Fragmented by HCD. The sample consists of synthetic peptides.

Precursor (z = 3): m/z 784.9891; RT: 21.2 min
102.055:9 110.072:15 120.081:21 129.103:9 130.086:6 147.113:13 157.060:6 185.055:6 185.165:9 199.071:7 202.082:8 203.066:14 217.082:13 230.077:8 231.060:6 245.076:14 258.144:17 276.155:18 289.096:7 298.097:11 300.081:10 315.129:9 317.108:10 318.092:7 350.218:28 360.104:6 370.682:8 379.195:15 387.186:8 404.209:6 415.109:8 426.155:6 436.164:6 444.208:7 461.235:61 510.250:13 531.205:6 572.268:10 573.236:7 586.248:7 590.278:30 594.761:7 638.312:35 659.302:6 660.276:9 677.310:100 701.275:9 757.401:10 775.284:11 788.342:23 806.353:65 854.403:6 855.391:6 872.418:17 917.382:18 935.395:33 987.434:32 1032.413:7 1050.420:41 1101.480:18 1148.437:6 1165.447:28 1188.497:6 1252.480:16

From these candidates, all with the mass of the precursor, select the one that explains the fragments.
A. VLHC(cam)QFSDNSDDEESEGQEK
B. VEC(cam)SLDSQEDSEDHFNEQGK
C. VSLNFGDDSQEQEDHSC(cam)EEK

A fits best. Ion matches (b and y): 18 for A, 2 for B and 3 for C.

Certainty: 99%
Annotated peaks: 102.055: imm(E) | 110.072: imm(H) | 120.081: imm(F) | 129.103: y1-H2O | 130.086: y1-NH3 | 147.113: y1 | 185.055: SD-H2O internal | 185.165: a2 | 199.071: ES-H2O internal | 202.082: NS internal | 203.066: SD internal | 217.082: ES internal | 230.077: DN internal | 231.060: DD internal | 245.076: DE internal | 258.144: y2-H2O | 276.155: y2 | 289.096: C(cam)Q internal | 298.097: HC(cam) internal | 300.081: SDD-H2O internal | 315.129: EGQ internal | 317.108: SDN internal | 318.092: SDD internal | 350.218: b3 | 360.104: DDE internal | 387.186: y3-NH3 | 404.209: y3 | 426.155: HC(cam)Q internal | 436.164: C(cam)QF internal | 444.208: y4-NH3 | 461.235: y4 | 510.250: b4 | 572.268: y5-H2O | 586.248: b10-NH3++ | 590.278: y5 | 594.761: b10++ | 638.312: b5 | 659.302: y6-H2O | 660.276: y6-NH3 | 677.310: y6 | 701.275: b12-NH3++ | 788.342: y7-H2O | 806.353: y7 | 854.403: b7-H2O | 917.382: y8-H2O | 935.395: y8 | 987.434: b8 | 1032.413: y9-H2O | 1050.420: y9 | 1101.480: b9 | 1165.447: y10 | 1188.497: b10 | 1252.480: y11